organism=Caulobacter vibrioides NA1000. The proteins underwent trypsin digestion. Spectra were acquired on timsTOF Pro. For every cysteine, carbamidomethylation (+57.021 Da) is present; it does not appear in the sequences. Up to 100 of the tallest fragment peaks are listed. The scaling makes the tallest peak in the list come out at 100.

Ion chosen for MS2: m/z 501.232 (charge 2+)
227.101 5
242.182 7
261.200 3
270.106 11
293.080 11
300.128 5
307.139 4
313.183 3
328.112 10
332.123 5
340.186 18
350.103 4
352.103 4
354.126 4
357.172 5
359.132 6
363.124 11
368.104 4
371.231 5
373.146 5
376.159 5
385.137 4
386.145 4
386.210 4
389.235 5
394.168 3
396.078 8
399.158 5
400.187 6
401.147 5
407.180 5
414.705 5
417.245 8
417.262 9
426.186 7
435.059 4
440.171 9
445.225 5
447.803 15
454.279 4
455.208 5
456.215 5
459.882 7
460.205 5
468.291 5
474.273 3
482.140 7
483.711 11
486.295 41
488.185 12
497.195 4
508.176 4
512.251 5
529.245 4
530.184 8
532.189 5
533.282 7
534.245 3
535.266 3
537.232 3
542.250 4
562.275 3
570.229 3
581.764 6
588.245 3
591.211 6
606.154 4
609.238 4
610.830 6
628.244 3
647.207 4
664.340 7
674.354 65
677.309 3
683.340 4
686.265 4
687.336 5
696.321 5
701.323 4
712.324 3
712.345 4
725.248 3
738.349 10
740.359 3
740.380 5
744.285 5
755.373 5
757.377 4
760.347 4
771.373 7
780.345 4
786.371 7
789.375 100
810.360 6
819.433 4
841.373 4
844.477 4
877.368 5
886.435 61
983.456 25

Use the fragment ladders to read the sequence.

The neutral mass of the precursor (m/z 501.232, 2+) is 1000.449 Da.

y fragments, read from the C-terminus, starting with one water and one proton (19.018):
y(n) 389.235: +370.217 = residues left unassigned
y(n) 486.295: +97.060 = P
y(n) 674.354: +188.059 = a gap that could be G + M
y(n) 789.375: +115.021 = D
y(n) 886.435: +97.060 = P
MH+ - last y ion: 115.02 = D

Stepping through the b ions from the N-terminus, beginning from a proton (1.007):
b(n) 328.112: +327.105 = residues left unassigned
b(n) 385.137: +57.025 = G

Across the two ladders, b 385.137 to the complement of y 486.295: 131.03 = M

Together the steps give DPDGMP<370.217>, with each open stretch written as its mass.

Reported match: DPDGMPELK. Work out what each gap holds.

370.217 Da is ELK, whose residues add up to 370.222.
The whole peptide comes to 1000.454 Da, against 1000.449 measured.

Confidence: confident
Marked peaks:
  789.375 y7+
  674.354 y6+
  886.435 y8+
  486.295 y4+
  340.186 int PEL
  270.106 int PDG
  328.112 b3+
  771.373 y7-H2O+
  371.231 y3-H2O+
  389.235 y3+
  401.147 int PDGM
  385.137 b4+